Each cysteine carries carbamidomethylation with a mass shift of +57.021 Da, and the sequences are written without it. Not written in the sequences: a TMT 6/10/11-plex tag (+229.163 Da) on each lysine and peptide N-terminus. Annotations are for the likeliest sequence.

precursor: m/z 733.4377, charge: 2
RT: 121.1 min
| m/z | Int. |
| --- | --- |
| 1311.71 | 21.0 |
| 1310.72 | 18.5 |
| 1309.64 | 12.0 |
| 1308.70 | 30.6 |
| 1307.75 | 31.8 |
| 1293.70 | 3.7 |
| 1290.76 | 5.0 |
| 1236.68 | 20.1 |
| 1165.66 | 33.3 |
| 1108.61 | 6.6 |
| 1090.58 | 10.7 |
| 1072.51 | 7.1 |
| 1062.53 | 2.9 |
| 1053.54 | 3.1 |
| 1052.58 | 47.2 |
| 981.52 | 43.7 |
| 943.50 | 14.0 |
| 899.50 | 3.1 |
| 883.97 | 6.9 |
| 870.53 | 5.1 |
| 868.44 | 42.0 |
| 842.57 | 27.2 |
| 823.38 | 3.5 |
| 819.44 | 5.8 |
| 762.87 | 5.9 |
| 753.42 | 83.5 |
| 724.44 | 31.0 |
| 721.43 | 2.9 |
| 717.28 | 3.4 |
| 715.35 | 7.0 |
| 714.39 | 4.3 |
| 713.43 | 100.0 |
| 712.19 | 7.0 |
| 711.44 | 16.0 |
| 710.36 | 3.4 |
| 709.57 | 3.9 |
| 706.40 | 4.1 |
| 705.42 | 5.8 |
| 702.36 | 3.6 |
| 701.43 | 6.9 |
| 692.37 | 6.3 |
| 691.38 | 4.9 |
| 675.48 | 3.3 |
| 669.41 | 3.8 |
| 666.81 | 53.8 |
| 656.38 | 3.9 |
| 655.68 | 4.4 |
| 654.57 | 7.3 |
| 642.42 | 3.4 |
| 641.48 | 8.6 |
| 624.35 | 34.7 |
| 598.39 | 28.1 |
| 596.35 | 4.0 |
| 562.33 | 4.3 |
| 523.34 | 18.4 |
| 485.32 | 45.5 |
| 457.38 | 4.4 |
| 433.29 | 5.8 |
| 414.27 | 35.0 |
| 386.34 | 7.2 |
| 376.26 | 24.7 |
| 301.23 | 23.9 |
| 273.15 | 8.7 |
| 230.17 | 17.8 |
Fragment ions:
713.43: b5
753.42: y4
1052.58: y7
485.32: b3
981.52: y6
868.44: y5
414.27: b2
624.35: y3
1165.66: y8
724.44: p-H2O++
598.39: b4
842.57: b6
376.26: y1
301.23: b1
523.34: y2
943.50: b7
1090.58: b8
273.15: a1
386.34: a2
1072.51: b8-H2O
457.38: a3
714.39: b5 isotope
1053.54: y7 isotope
Top candidate: ALALDETFK
Probability: 99%
Modified residues: only the fixed ones
Formula: C62[13C]8H114N12[15N]2O19
Theoretical neutral mass: 1464.8594 Da
Matched intensity: 64%
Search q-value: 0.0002
Species: Homo sapiens
Order not shown by the fragments: none

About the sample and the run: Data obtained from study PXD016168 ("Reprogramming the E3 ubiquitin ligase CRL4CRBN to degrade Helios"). The sample derives from Homo sapiens. Sample details: run type: fraction series; strain: Jurkat; material: cells; health: T-cell acute lymphoblastic leukemia cell line; time: 4 hours; tmt channels: vehicle (DMSO) x3, ALV1 1 µM, ALV2 1 µM; fraction: 1. Peptides were produced with trypsin as the protease. The mass spectrometer used was Orbitrap Fusion Lumos, with CID as the fragmentation method. Fragments were measured at unit resolution, so match them within 0.5 m/z.